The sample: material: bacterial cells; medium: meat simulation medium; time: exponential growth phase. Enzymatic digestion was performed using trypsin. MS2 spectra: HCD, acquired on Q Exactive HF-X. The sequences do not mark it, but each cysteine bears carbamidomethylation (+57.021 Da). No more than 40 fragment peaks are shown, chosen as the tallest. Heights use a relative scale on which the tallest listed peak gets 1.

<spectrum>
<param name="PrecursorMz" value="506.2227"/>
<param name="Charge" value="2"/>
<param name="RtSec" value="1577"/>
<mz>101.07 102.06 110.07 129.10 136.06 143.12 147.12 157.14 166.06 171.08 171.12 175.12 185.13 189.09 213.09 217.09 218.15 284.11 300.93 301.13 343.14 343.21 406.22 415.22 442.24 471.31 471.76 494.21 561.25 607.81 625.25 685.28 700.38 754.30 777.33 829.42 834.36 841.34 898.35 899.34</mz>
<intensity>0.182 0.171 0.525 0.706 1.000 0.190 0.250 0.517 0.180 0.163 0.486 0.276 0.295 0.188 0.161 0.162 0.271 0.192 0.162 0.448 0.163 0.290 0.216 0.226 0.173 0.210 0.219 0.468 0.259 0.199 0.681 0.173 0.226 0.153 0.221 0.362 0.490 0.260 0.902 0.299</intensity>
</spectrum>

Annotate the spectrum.
| m/z | ion |
|---|---|
| 175.12 | y1 |
| 494.21 | y4 |
| 625.25 | y5 |
| 754.30 | y6 |
| 841.34 | y7 |
| 898.35 | y8 |
| 171.12 | b2 |
| 561.25 | y5-CH4SO |
| 777.33 | y7-CH4SO |
| 834.36 | y8-CH4SO |
| 143.12 | a2 |
| 102.06 | imm. E |

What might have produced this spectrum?
IGSEMGM(ox)DR
ID confidence: 0.98

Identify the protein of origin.
Uridylate kinase (pyrH, A0A1D2LKR8, Brochothrix thermosphacta), residues 62 to 70.

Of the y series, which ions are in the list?
y1, y4, y5, y6, y7 and y8.

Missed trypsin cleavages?
Zero.

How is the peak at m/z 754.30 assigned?
The annotation at m/z 754.30 is y6, which stands for the last 6 residues (EMGMDR), charge 1+.